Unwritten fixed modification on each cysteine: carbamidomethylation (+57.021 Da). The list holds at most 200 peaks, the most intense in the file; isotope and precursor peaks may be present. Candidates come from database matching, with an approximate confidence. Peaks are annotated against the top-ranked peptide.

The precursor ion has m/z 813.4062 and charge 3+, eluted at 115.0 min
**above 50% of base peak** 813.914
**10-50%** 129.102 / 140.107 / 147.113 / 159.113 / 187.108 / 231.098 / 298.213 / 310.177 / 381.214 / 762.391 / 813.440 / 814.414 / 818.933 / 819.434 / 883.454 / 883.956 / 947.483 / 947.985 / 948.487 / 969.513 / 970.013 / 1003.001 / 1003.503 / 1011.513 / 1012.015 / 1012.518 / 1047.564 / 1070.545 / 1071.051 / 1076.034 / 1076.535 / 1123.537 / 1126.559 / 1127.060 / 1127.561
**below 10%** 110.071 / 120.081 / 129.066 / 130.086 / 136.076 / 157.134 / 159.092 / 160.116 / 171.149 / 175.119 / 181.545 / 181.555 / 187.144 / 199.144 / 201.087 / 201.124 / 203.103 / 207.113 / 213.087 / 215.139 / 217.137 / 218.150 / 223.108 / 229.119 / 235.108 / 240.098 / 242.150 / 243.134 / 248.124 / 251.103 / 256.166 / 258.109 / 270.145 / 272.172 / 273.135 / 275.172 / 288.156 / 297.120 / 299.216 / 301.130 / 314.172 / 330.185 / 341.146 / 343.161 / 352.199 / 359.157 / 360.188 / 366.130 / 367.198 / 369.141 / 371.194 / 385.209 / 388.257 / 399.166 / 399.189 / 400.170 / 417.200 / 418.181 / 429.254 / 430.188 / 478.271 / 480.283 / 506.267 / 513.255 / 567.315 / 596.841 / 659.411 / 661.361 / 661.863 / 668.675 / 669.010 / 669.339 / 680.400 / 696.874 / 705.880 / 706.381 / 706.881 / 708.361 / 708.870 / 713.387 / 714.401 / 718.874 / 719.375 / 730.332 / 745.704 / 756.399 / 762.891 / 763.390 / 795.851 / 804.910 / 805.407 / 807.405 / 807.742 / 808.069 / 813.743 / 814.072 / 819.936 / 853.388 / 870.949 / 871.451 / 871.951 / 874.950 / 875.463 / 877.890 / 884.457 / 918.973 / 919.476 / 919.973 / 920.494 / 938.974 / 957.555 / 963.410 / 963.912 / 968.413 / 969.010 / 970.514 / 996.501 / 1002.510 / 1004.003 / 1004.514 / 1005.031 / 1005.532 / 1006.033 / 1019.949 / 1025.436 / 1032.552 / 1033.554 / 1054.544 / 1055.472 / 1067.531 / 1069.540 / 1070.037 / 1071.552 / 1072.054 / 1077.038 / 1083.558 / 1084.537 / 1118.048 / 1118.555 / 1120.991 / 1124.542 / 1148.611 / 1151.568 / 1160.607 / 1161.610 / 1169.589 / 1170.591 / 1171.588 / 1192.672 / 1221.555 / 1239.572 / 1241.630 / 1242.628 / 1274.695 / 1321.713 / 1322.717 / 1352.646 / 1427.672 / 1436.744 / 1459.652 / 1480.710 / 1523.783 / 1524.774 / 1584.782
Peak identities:
- y1 +K, 147.11
- y2 +Y, 310.18
- y3 +A, 381.21
- y4 +V, 480.28
- y5 +S, 567.32
- y6 +L, 680.40
- y10, 1192.67
- y10²⁺, 596.84
- y11 +E, 1321.71
- y11²⁺, 661.36
- y12 +N[Deamidated], 1436.74
- y12²⁺, 718.87
- y13 +S, 1523.78
- y13²⁺, 762.39
- y14²⁺ +L, 818.93
- y15²⁺ +E, 883.45
- y16²⁺ +A, 918.97
- y17²⁺ +G, 947.48
- y18²⁺ +Q, 1011.51
- y19²⁺ +E, 1076.03
- y20²⁺ +T, 1126.56
- b2 +SV, 187.11
- b3 +T, 288.16
- b4 +E, 417.20
- y1-H2O, 129.10
- y1-NH3, 130.09
- y17-NH3²⁺, 938.97
- y18-H2O²⁺, 1002.51
- y18-NH3²⁺, 1003.00
- y19-NH3²⁺, 1067.53
- y20-NH3²⁺, 1118.05
- b3-H2O, 270.15
- b4-H2O, 399.19
- a2, 159.11
- precursor-H2O³⁺, 807.41
- internal GA, 129.07
- internal AE, 201.09
- internal VT, 201.12
- internal TE-CO, 203.10
- internal AY-CO, 207.11
- internal TE-H2O, 213.09
- internal EL-CO, 215.14
- internal TE, 231.10
- internal AY, 235.11
- internal EQ-H2O, 240.10
- internal EL, 243.13
- internal EQ, 258.11
- internal AEL, 314.17
- internal TEQ-H2O, 341.15
- internal TEQ, 359.16
- internal GAEL, 371.19
- imm Y, 136.08
- a2 iso1, 160.12
- y11²⁺ iso1, 661.86
- y12²⁺ iso1, 719.38
- y13²⁺ iso1, 762.89
- y13²⁺ iso2, 763.39
- precursor-H2O³⁺ iso1, 807.74
- y14²⁺ iso1, 819.43
- y14²⁺ iso2, 819.94
- y15²⁺ iso1, 883.96
- y15²⁺ iso2, 884.46
- y16²⁺ iso1, 919.48
- y16²⁺ iso2, 919.97
- y17²⁺ iso1, 947.99
- y17²⁺ iso2, 948.49
- y18-NH3²⁺ iso1, 1003.50
- y18-NH3²⁺ iso2, 1004.00
- y18²⁺ iso1, 1012.02
- y18²⁺ iso2, 1012.52
- y19²⁺ iso1, 1076.54
- y19²⁺ iso2, 1077.04
- y20-NH3²⁺ iso1, 1118.56
- y20²⁺ iso1, 1127.06
- y20²⁺ iso2, 1127.56
- y11 iso1, 1322.72
- y13 iso1, 1524.77
Putative peptide: SVTEQGAELSN[Deamidated]EERNLLSVAYK
Confidence: 98%
Molecular formula: C103H168N28O40
Calculated monoisotopic mass: 2437.1973 Da
Error: -0.2 ppm
Intensity explained: 50%
From protein: 14-3-3 protein zeta/delta (YWHAZ, P63104)
Species: Homo sapiens

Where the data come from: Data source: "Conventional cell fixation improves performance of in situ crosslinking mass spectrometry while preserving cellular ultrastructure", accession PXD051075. Species in the dataset: Escherichia coli and Homo sapiens. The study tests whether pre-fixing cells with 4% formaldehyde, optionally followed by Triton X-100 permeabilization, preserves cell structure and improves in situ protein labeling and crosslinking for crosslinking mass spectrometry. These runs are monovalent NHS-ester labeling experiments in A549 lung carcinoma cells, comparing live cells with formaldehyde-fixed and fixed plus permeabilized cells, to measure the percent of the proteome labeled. Experimental condition: strain: A549; material: cells; treatment: no fixation; dose: 1 mM labeling reagent; time: 30 min labeling; medium: Ham's F-12K with 10% FBS. For digestion, trypsin was used. The measurements used Orbitrap Eclipse as the mass spectrometer and HCD for fragmentation.